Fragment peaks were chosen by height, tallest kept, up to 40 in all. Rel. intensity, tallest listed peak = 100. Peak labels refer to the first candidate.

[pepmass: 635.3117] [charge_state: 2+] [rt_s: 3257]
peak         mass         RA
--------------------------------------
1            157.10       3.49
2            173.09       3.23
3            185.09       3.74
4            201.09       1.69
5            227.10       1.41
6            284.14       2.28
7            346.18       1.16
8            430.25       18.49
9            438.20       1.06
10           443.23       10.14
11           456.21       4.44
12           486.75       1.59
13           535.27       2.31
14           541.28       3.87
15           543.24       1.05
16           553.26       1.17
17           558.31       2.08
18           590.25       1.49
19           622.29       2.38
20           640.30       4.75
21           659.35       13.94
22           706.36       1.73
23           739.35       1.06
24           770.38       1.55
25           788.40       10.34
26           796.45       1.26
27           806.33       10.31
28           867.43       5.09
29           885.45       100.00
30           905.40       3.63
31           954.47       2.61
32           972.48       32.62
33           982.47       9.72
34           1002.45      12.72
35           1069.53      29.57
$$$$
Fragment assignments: 157.10 internal PS-CO | 173.09 a2 | 185.09 internal PS | 201.09 b2 | 227.10 internal EP | 284.14 internal PW | 430.25 y3 | 443.23 y7^2+ | 456.21 internal PETQ | 486.75 y8^2+ | 535.27 y9^2+ | 541.28 y4-NH3 | 553.26 internal PETQP | 558.31 y4 | 640.30 internal PSPETQ | 659.35 y5 | 739.35 internal PETQPW | 770.38 y6-H2O | 788.40 y6 | 867.43 y7-H2O | 885.45 y7 | 954.47 y8-H2O | 972.48 y8 | 1069.53 y9
Proposed peptide: AEPSPETQPWK (almost certain, 99%)
PTMs: none; Calculated mass: 1268.6037 Da; Bond coverage: 7 of 10; Species: Toxoplasma gondii; Residues whose order the peaks leave open: A1-E2, P9-K11

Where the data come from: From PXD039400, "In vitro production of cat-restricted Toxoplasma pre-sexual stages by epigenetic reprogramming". The study covers Homo sapiens and Toxoplasma gondii RH. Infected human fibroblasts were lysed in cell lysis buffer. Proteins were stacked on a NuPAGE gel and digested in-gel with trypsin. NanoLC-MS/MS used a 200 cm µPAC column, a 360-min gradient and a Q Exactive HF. Protease used: trypsin. The experiment used Q Exactive HF as its mass spectrometer.